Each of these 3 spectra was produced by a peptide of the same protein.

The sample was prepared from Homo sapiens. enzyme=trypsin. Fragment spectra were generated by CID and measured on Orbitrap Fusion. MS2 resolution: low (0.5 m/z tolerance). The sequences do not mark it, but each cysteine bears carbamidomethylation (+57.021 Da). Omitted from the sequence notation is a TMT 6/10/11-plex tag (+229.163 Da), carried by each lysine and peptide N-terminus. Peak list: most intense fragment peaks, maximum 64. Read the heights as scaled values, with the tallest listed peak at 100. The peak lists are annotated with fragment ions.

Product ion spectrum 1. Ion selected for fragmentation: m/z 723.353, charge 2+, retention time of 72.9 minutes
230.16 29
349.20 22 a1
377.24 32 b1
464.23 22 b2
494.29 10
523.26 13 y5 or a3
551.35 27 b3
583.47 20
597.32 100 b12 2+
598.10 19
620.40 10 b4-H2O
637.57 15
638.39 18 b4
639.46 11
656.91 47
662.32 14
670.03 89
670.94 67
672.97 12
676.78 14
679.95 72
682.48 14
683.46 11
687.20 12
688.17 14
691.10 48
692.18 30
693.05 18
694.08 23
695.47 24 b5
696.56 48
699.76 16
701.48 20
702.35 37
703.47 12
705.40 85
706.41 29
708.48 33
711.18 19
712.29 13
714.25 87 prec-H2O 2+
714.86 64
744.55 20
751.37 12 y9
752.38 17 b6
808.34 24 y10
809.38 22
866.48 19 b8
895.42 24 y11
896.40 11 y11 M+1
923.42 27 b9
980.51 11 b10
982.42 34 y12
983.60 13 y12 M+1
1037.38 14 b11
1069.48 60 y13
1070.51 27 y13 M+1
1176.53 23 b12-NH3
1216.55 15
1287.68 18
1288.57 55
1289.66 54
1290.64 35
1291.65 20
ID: FSSSGGGGGGGRFS
Chance of being right: 0.99
Close rivals: -

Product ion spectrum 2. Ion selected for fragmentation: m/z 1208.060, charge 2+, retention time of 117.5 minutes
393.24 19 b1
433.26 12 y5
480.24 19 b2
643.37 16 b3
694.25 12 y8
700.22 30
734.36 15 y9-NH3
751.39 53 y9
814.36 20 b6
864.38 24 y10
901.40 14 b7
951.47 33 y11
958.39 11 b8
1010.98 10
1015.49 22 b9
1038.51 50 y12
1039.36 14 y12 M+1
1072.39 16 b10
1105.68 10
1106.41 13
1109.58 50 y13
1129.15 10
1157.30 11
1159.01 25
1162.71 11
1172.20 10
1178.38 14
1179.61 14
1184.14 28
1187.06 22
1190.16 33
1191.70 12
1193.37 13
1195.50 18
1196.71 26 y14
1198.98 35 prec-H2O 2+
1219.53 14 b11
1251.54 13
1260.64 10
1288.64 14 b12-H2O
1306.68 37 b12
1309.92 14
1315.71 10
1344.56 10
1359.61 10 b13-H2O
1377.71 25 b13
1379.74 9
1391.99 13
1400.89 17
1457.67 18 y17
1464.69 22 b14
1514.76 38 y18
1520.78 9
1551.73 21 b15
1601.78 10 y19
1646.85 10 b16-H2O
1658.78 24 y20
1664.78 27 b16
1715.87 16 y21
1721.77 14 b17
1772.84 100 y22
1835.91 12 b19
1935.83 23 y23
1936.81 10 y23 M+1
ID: YSYGGGSGGGFSASSLGGGFGGGSR
Chance of being right: 0.99
Close rivals: -

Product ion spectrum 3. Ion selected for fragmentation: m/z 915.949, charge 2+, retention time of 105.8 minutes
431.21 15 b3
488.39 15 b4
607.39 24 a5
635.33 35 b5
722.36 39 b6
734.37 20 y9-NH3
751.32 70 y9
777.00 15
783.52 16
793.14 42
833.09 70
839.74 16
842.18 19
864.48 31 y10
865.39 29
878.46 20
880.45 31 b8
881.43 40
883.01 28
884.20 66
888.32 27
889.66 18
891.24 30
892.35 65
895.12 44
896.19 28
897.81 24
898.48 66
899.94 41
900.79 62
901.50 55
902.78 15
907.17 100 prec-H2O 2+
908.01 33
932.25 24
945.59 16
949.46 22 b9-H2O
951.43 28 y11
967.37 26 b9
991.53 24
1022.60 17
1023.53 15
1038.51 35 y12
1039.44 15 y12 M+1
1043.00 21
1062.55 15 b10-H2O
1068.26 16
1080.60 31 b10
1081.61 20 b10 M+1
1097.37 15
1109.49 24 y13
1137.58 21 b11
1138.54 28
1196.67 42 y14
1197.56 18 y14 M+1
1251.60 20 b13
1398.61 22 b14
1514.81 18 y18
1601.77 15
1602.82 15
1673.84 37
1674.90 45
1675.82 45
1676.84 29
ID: SGGGFSASSLGGGFGGGSR
Chance of being right: 0.99
Close rivals: -

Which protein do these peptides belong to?
Keratin, type I cytoskeletal 9 (KRT9, P35527).

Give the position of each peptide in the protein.
FSSSGGGGGGGRFS (35-48), YSYGGGSGGGFSASSLGGGFGGGSR (71-95), SGGGFSASSLGGGFGGGSR (77-95).

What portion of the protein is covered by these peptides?
39 of 623 residues (6%).